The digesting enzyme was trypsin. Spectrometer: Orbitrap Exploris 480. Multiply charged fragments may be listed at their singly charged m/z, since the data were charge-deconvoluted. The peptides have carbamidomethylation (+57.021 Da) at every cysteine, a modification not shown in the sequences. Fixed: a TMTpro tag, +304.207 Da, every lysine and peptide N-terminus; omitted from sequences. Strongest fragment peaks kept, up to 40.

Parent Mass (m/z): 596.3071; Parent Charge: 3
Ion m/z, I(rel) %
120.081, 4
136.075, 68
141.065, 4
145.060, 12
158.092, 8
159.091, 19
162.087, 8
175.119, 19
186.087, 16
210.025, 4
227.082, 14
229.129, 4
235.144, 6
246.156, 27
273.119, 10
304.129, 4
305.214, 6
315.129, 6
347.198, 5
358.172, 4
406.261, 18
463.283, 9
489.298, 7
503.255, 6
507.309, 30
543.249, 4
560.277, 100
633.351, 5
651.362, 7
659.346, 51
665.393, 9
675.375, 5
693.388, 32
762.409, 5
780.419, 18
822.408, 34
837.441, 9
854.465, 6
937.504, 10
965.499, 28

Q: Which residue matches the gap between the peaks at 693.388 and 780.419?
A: The gap equals 87.031 and corresponds to serine (S), which has a residue mass of 87.032.

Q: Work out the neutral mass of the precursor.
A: 1785.899 Da, obtained as 3 × (m/z − 1.00728).

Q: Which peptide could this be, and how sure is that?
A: TTWSGQYVGGAEAR
Confidence: 99%

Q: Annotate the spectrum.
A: 560.277 [y6], 136.075 [immonium Y], 659.346 [y7], 822.408 [y8], 693.388 [b3], 507.309 [b2], 965.499 [b6], 246.156 [y2], 175.119 [y1], 159.091 [immonium W], 406.261 [b1], 780.419 [b4], 186.087 [GQ internal], 145.060 [SG internal], 937.504 [a6], 273.119 [SGQ internal], 837.441 [b5], 665.393 [a3], 158.092 [y1-NH3], 489.298 [b2-H2O], 503.255 [y5], 305.214 [intact tag], 315.129 [GGAE internal], 762.409 [b4-H2O], 675.375 [b3-H2O], 543.249 [y6-NH3], 229.129 [y2-NH3], 358.172 [y3-NH3]

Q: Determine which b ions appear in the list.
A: b1, b2, b3, b4, b5 and b6.

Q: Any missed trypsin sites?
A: It has none.

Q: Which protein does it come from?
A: Streptavidin (P22629, Streptomyces avidinii), residues 114 to 127.

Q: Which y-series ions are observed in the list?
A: y1, y2, y5, y6, y7 and y8.